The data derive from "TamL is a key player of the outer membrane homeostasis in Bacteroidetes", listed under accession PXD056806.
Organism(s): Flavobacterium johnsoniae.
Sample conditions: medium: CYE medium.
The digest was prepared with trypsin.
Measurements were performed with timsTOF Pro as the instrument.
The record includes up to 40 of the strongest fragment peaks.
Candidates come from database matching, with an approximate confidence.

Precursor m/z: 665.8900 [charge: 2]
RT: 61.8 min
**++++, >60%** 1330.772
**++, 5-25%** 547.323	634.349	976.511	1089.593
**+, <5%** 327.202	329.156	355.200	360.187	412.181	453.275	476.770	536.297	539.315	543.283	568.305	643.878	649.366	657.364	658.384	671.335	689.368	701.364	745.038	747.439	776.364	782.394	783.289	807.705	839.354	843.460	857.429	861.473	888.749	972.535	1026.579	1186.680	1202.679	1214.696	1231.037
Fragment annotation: y4+ = 547.323; y5+ = 634.349; y6+ = 747.439; y7+ = 861.473; y8+ = 976.511; y9+ = 1089.593; y10+ = 1202.679; b9++ = 536.297; b4-NH3+ = 453.275; b8-H2O++ = 476.770; prec+ = 1330.772
Ranking:
#1 KIIDNISWTIK, probability 50%
#2 KILDNISWTIK, probability 50%
Mass alone cannot separate the I and L versions.